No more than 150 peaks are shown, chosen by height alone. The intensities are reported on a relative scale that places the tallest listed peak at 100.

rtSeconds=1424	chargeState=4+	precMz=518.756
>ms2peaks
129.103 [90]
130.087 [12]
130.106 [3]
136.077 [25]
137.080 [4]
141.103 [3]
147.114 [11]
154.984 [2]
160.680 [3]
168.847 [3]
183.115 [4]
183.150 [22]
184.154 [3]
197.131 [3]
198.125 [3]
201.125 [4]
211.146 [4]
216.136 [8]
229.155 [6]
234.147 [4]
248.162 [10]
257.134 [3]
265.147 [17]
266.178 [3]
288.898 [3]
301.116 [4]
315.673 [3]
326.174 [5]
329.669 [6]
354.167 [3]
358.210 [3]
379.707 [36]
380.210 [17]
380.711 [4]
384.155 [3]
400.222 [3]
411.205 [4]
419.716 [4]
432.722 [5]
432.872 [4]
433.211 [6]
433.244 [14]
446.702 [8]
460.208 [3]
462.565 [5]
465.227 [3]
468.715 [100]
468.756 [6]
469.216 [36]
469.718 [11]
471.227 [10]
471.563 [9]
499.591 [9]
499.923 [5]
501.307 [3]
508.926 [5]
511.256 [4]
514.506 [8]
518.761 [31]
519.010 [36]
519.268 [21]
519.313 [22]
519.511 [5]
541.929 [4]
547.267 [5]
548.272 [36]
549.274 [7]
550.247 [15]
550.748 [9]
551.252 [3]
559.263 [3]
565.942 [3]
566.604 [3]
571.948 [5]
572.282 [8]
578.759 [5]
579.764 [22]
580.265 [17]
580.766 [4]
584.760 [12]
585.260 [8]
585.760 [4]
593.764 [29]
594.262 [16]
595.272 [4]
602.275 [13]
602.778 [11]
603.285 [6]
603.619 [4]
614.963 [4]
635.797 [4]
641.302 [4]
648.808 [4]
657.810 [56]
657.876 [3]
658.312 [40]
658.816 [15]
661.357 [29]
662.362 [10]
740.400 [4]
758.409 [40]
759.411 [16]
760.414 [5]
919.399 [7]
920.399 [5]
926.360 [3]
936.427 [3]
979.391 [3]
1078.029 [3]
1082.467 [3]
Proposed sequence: TRRDEYDYSKPLDGQTK
How sure: 0.99
PTMs: none
Calculated mass: 2070.9970 Da
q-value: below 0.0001
Organism: Trichoplusia ni
Fragment ions:
m/z 129.103: y1-H2O
m/z 130.087: y1-NH3
m/z 130.106: y1-H2O isotope
m/z 136.077: Imm-Y
m/z 137.080: Imm-Y isotope
m/z 147.114: y1
m/z 183.150: int. PL-CO
m/z 184.154: int. PL-CO isotope
m/z 198.125: int. SK-H2O
m/z 211.146: int. PL
m/z 216.136: int. SK
m/z 248.162: y2
m/z 265.147: b4++
m/z 301.116: int. DGQ
m/z 326.174: int. PLD
m/z 329.669: b5++
m/z 358.210: y3-H2O
m/z 379.707: y7++
m/z 380.210: y7++ isotope
m/z 380.711: y7++ 2nd isotope
m/z 411.205: b6++
m/z 433.244: y4
m/z 468.715: b7++
m/z 469.216: b7++ isotope
m/z 469.718: b7++ 2nd isotope
m/z 471.227: b11+++
m/z 471.563: b11+++ isotope
m/z 508.926: b12+++
m/z 511.256: int. PLDGQ
m/z 514.506: parent-NH3++++
m/z 518.761: parent++++
m/z 519.010: parent++++ isotope
m/z 547.267: b13+++
m/z 548.272: y5
m/z 549.274: y5 isotope
m/z 550.247: b8++
m/z 550.748: b8++ isotope
m/z 551.252: b8++ 2nd isotope
m/z 584.760: b9-H2O++
m/z 585.260: b9-H2O++ isotope
m/z 585.760: b9-H2O++ 2nd isotope
m/z 593.764: b9++
m/z 594.262: b9++ isotope
m/z 641.302: b5-NH3
m/z 648.808: b10-H2O++
m/z 657.810: b10++
m/z 658.312: b10++ isotope
m/z 658.816: b10++ 2nd isotope
m/z 661.357: y6
m/z 662.362: y6 isotope
m/z 740.400: y7-H2O
m/z 758.409: y7
m/z 759.411: y7 isotope
m/z 760.414: y7 2nd isotope
m/z 919.399: b7-NH3
m/z 920.399: b7-NH3 isotope
m/z 936.427: b7
m/z 1082.467: b8-NH3

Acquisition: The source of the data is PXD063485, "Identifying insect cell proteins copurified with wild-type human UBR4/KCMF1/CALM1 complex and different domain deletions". The sample comes from Trichoplusia ni. Sample conditions: strain: High Five cells; material: purified recombinant human UBR4/KCMF1/CALM1 complex with copurified insect proteins; extract: HisTrap affinity and size-exclusion purification. The sample was digested using trypsin. Measured on Orbitrap Exploris 480 (HCD).